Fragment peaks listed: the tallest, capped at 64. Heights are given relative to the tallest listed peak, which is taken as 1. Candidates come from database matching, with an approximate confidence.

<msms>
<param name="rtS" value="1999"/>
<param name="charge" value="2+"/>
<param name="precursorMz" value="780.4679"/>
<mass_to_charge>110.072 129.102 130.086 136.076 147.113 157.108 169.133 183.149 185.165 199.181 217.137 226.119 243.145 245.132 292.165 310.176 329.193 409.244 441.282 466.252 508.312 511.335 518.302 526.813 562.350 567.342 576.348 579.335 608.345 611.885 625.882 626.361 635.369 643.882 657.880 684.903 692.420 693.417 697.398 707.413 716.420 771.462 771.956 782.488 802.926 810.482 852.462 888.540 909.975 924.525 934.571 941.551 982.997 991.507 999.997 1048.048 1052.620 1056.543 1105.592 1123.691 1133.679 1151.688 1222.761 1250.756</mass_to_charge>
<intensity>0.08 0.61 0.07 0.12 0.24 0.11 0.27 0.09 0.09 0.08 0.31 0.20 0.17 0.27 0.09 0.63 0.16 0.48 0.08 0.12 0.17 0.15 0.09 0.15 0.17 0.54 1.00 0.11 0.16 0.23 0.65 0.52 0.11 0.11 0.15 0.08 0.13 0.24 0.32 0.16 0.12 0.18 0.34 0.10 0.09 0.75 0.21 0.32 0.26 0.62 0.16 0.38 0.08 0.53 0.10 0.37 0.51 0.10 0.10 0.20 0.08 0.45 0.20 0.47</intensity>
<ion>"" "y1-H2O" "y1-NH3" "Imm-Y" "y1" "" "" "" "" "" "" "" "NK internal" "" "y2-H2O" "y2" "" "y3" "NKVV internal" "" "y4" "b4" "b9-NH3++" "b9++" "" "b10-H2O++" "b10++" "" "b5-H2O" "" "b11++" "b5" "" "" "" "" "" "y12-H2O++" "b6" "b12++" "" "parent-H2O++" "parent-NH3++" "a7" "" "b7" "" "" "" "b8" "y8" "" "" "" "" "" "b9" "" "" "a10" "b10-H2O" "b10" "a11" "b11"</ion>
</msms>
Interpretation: RQIIDAINKVVYK
Match confidence: secure
Not ruled out: none
Calculated mass: 1558.9195 Da
Error: +1.1 ppm
Share of listed intensity explained: 66%
Bonds covered: 9 of 12
Taxon: Homo sapiens
Stretches of unproven order: R1-I4

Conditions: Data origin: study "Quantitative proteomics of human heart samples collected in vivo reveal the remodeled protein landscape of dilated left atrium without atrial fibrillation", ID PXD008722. The biological source of the sample is Homo sapiens. The peptides come from proteins digested with trypsin. MS2 spectra: HCD, acquired on Q Exactive.